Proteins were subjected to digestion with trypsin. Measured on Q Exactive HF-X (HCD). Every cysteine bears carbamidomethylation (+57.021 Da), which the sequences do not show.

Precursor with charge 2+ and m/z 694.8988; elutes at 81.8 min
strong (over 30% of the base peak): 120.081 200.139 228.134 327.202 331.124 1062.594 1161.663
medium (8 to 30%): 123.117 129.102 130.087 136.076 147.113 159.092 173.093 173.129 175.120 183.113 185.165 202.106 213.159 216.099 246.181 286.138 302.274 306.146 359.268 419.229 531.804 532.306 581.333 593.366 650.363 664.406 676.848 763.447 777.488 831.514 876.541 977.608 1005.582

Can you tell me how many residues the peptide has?
A total of 12 residues.

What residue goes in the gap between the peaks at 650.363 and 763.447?
The observed gap, 113.084, agrees with the residue mass of leucine or isoleucine (L/I), 113.084.

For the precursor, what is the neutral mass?
1387.783 Da, obtained as 2 × (m/z − 1.00728).

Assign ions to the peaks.
* 120.081 = Imm-F
* 129.102 = y1-H2O
* 130.087 = y1-NH3
* 147.113 = y1
* 185.165 = int LV-CO
* 200.139 = a2
* 213.159 = int LV
* 228.134 = b2
* 286.138 = int VGE
* 327.202 = b3
* 531.804 = y9^2
* 532.306 = y9^2+i
* 581.333 = y10^2
* 650.363 = y5
* 763.447 = y6
* 1005.582 = y8
* 1062.594 = y9
* 1161.663 = y10

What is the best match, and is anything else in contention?
NLVGEIIARFEK
Est. probability: 99%
Likely also present: TNDVAGDGTTTATVLAYAIVK [z=3] - b2 216.099, y2 246.181, b3 331.124, y3 359.268, y5 593.366, y6 664.406, y7 777.488, y9 977.608